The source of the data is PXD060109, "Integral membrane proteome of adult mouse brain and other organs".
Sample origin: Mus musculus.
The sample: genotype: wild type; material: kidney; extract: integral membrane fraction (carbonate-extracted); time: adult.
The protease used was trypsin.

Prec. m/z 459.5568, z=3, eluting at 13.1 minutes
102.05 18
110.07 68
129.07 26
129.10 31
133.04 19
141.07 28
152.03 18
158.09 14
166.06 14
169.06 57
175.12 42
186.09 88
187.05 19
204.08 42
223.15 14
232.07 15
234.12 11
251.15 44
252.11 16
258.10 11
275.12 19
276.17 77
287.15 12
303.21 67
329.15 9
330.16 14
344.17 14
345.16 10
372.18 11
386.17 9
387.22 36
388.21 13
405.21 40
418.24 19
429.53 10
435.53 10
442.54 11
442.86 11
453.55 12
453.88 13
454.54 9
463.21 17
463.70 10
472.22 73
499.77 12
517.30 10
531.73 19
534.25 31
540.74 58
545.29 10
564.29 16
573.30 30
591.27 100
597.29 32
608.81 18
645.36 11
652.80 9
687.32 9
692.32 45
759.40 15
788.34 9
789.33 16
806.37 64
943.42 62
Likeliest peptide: C[+57.0215]AEEKNQVDKR (almost certain)
Mods: carbamidomethylation on C1
Monoisotopic mass: 1375.6514 Da
Precursor mass error: -2.1 ppm
Explained intensity: 22%
Taxon: Mus musculus
Neutral mass: 1375.649 Da
Order not fixed by the main ion series: E3-K5
Assignments: immonium E = 102.05 | a(1) = 133.04 | y(1)-NH3 = 158.09 | y(1) = 175.12 | a(2) = 204.08 | b(2) = 232.07 | y(2) = 303.21 | y(3) = 418.24 | prec-H2O^3 = 453.55 | prec-NH3^3 = 453.88 | y(8)-H2O^2 = 499.77 | y(4) = 517.30 | y(9)-H2O^2 = 564.29 | y(9)^2 = 573.30 | y(10)^2 = 608.81 | y(5) = 645.36 | y(6) = 759.40
Likely also present: GQLHHNTGEETR [z=3] - b(2) = 186.09 | y(2) = 276.17 | y(3) = 405.21 | y(5) = 591.27 | y(6) = 692.32 | y(8) = 943.42